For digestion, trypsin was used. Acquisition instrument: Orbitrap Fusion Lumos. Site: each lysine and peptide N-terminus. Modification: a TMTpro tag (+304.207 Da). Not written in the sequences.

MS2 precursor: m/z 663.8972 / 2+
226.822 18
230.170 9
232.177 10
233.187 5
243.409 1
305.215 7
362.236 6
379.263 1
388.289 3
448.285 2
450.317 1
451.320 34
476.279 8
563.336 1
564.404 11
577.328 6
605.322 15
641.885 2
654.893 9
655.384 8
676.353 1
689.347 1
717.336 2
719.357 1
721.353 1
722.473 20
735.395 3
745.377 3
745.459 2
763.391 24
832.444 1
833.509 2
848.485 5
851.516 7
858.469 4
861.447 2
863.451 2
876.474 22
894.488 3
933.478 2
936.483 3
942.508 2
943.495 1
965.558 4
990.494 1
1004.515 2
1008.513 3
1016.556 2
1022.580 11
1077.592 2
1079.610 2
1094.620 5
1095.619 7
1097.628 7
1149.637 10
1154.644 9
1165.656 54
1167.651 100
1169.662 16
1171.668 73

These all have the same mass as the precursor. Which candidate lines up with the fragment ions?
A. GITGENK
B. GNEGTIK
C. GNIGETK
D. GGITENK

Answer: B
Per candidate, the matched b and y ions number 4 for A, 10 for B, 6 for C and 4 for D.

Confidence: 95%
Interpreted peaks: 305.215 = whole tag, 362.236 = b1, 448.285 = a2, 451.320 = y1, 476.279 = b2, 564.404 = y2, 577.328 = a3, 605.322 = b3, 654.893 = parent-H2O++, 655.384 = parent-NH3++, 722.473 = y4, 735.395 = a5, 745.377 = b5-H2O, 763.391 = b5, 833.509 = y5-H2O, 848.485 = a6, 851.516 = y5, 858.469 = b6-H2O, 876.474 = b6, 965.558 = y6